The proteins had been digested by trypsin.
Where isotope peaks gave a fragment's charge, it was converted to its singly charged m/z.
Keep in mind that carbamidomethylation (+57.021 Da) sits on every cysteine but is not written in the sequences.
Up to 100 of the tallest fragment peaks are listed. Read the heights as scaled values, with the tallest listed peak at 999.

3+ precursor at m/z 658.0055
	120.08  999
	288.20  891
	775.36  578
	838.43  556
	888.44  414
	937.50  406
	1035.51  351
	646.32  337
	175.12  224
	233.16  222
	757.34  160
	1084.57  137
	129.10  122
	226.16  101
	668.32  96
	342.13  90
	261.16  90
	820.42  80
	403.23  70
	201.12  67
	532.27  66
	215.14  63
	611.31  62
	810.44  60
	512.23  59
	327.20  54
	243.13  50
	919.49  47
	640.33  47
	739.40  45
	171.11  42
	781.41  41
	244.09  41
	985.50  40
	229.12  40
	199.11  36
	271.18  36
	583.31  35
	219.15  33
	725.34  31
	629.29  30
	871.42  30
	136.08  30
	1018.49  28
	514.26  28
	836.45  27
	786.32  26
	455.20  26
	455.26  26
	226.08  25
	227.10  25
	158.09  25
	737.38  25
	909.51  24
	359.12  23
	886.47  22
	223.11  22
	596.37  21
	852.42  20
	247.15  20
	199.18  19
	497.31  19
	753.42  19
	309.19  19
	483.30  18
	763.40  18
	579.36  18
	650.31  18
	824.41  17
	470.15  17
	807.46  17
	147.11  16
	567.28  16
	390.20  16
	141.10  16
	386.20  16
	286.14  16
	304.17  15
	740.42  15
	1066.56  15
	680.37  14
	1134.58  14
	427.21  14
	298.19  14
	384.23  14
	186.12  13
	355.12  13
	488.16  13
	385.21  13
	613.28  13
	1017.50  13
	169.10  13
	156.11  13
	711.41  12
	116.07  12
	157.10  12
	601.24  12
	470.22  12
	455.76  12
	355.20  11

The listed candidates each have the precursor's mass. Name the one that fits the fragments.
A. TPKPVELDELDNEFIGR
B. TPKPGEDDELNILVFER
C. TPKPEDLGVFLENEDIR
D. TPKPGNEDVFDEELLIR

Option C, TPKPEDLGVFLENEDIR. For the b and y ions, the match counts are 4 for A, 5 for B, 16 for C and 4 for D.

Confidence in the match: 99%
Peak assignments: 120.08 immonium F, 129.10 int(GV-CO), 157.10 int(GV), 158.09 y1-NH3, 171.11 a2, 175.12 y1, 199.11 b2, 201.12 int(DL-CO), 215.14 int(LE-CO), 219.15 int(VF-CO), 226.08 int(EN-H2O), 226.16 int(PK), 227.10 int(PE), 229.12 int(DL), 233.16 int(FL-CO), 243.13 int(LE), 244.09 int(EN), 247.15 int(VF), 261.16 int(FL), 271.18 y2-NH3, 286.14 int(DLG), 288.20 y2, 304.17 int(GVF), 309.19 b3-H2O, 327.20 b3, 342.13 int(PED), 355.20 int(KPE), 359.12 int(NED), 386.20 y3-NH3, 390.20 int(FLE), 403.23 y3, 470.22 int(KPED), 488.16 int(ENED), 512.23 int(PEDLG), 514.26 y4-H2O, 532.27 y4, 567.28 int(PKPED), 611.31 int(PEDLGV), 629.29 y5-NH3, 640.33 a6, 646.32 y5, 650.31 b6-H2O, 668.32 b6, 680.37 int(PKPEDL), 753.42 a7, 757.34 y6-H2O, 763.40 b7-H2O, 775.36 y6, 781.41 b7, 810.44 a8, 820.42 b8-H2O, 838.43 b8, 871.42 y7-NH3, 888.44 y7, 909.51 a9, 919.49 b9-H2O, 937.50 b9, 1017.50 y8-H2O, 1018.49 y8-NH3, 1035.51 y8, 1066.56 b10-H2O, 1084.57 b10, 1134.58 y9